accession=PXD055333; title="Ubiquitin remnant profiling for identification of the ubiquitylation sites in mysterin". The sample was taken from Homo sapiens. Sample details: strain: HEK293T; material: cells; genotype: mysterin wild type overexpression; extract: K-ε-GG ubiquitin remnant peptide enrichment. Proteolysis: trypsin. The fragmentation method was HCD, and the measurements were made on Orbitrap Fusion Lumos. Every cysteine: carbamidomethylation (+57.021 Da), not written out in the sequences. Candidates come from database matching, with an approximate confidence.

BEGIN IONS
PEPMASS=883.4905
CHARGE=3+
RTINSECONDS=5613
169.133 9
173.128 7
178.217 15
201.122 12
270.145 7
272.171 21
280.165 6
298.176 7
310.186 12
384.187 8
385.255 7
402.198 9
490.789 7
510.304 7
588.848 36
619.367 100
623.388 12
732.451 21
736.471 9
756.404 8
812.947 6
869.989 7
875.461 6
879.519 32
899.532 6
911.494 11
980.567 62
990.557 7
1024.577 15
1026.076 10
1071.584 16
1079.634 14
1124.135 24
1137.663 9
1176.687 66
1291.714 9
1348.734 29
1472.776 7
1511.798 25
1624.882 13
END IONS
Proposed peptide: ISSNPVAK(+114.04)IIYGDPVTFLPHLPR (prob. 0.99)
Chemical formula: C123H194N32O33; Calculated mass: 2647.4486 Da; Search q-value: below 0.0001; Measured neutral mass: 2647.450 Da; Stretches of unproven order: I1-S2, S3-N4, P5-V6, P19-H20, P22-R23
Peak assignments: 173.128 -> a2+, 201.122 -> b2+, 270.145 -> b3-H2O+, 272.171 -> y2+, 280.165 -> PVT-H2O internal, 298.176 -> PVT internal, 310.186 -> y5++, 384.187 -> b4-H2O+, 385.255 -> y3+, 402.198 -> b4+, 490.789 -> y8++, 510.304 -> PVAK(+114.04) internal, 588.848 -> y10++, 619.367 -> y5+, 623.388 -> PVAK(+114.04)I internal, 732.451 -> y6+, 736.471 -> PVAK(+114.04)II internal, 756.404 -> y13++, 812.947 -> y14++, 879.519 -> y7+, 911.494 -> b8+, 980.567 -> y8+, 990.557 -> y16++, 1024.577 -> b9+, 1026.076 -> y17++, 1079.634 -> y9+, 1124.135 -> y19++, 1137.663 -> b10+, 1176.687 -> y10+, 1291.714 -> y11+, 1348.734 -> y12+, 1472.776 -> b13+, 1511.798 -> y13+, 1624.882 -> y14+